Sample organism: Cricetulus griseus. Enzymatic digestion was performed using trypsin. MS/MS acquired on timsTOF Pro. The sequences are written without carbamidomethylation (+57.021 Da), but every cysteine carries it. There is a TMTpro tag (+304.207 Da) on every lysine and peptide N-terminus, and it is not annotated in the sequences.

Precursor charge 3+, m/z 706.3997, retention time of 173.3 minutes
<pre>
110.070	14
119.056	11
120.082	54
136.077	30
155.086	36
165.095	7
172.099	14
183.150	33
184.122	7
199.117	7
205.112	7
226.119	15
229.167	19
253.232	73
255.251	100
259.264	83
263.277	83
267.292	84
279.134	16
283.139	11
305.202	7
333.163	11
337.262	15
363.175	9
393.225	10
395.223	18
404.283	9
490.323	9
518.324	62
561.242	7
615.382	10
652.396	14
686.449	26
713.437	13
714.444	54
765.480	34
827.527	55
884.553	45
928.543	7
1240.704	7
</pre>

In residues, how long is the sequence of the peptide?
The peptide has 16 residues.

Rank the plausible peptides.
VNPVLGPQMFQPILPY
Probability correct: 99%

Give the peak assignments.
y2 +PY = 279.134, b1 +V = 404.283, b2 +N = 518.324, b3 +P = 615.382, b4 +V = 714.444, b5 +L = 827.527, b6 +G = 884.553, b9 +PQM = 1240.704, a4 = 686.449, GPQ internal = 283.139, Imm-F = 120.082, Imm-Y = 136.077

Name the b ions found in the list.
b1, b2, b3, b4, b5, b6 and b9.

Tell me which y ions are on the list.
y2.